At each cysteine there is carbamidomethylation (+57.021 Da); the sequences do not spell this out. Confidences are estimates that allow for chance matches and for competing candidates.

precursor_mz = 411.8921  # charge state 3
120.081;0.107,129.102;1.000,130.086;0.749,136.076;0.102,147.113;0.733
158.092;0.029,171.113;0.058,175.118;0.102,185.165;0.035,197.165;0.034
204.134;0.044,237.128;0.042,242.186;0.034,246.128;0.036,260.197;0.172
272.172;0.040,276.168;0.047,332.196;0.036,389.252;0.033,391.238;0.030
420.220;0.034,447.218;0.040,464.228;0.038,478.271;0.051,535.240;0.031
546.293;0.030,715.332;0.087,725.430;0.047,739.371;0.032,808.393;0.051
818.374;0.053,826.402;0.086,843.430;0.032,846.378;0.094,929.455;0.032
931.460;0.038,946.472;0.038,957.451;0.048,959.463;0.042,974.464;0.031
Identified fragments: 147.113 y1; 260.197 y2; 391.238 y3; 478.271 y4; 242.186 b2; 843.430 b7; 974.464 b8; 129.102 y1-18; 130.086 y1-17; 818.374 y7-18; 739.371 b6-17; 826.402 b7-17; 957.451 b8-17; 946.472 a8
Proposed sequence: KLRDENSMLK
P(correct): 0.99
Lower-ranked matches: none in contention
Molecular formula: C51H92N16O17S | Calculated monoisotopic mass: 1232.6547 Da | Explained intensity: 70% | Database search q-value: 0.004 | Order not shown by the fragments: K1-L2, R3-N6

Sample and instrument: Enzyme used for proteolysis: trypsin. Measured on Q Exactive HF (HCD).